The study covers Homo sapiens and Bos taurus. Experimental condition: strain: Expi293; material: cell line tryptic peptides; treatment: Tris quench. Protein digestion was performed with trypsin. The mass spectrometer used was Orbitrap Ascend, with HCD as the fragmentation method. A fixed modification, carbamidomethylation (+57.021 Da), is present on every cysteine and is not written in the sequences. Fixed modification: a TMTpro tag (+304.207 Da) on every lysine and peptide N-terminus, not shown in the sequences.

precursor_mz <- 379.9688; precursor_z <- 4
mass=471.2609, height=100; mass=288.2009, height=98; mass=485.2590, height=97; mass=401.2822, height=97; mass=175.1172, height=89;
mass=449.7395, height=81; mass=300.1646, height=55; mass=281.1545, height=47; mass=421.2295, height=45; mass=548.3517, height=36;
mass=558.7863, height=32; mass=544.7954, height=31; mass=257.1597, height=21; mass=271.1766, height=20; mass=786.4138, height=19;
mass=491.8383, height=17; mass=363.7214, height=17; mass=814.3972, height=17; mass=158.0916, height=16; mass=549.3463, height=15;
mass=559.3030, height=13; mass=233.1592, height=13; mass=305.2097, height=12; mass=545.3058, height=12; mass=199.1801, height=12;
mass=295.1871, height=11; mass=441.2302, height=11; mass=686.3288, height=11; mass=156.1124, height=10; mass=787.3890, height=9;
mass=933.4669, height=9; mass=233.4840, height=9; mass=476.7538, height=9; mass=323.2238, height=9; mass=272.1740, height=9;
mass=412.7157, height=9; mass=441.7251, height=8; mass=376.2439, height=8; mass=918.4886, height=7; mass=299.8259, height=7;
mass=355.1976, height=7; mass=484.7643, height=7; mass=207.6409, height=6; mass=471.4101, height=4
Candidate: QRHDGAFLIR
P(correct): 99%
Alternatives: none close
Mass error: -8.8 ppm | Bonds covered: 8 of 9 | Residues the ladder does not order: Q1-R2
Interpreted peaks:
- y1-NH3, 158.0916
- y1, 175.1172
- y2-NH3, 271.1766
- b4+++, 281.1545
- y2, 288.2009
- b2++, 295.1871
- b5+++, 300.1646
- intact tag, 305.2097
- b3-NH3++, 355.1976
- b3++, 363.7214
- y3, 401.2822
- b4-NH3++, 412.7157
- b4++, 421.2295
- b5-NH3++, 441.2302
- b5++, 449.7395
- b6++, 485.2590
- y4, 548.3517
- b7++, 558.7863